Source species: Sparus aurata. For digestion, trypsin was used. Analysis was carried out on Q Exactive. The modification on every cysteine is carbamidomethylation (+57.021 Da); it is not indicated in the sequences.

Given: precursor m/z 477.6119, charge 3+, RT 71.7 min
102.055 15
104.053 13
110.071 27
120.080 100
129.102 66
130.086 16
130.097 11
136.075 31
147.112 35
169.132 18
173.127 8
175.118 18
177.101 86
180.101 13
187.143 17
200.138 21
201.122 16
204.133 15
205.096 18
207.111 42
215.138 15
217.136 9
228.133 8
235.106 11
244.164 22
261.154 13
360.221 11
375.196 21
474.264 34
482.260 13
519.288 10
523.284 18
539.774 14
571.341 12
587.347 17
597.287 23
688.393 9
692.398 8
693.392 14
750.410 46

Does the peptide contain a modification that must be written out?
No, none to report.

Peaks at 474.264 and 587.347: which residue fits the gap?
It works out to 113.083, which fits leucine or isoleucine (L/I) (residue mass 113.084).

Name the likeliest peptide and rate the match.
1. KLESIATTLVNNK (99%)

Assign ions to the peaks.
y1 at 147.112, y2 at 261.154, y3 at 375.196, y4 at 474.264, y5 at 587.347, y6 at 688.393, b5 at 571.341, y1-H2O at 129.102, y1-NH3 at 130.086, E immonium at 102.055

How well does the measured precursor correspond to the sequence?
Referenced to the computed m/z of 477.6120, the error is -0.1 ppm.

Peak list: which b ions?
b5.

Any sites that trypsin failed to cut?
1, on the C-terminal side of K1.

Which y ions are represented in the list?
y1, y2, y3, y4, y5 and y6.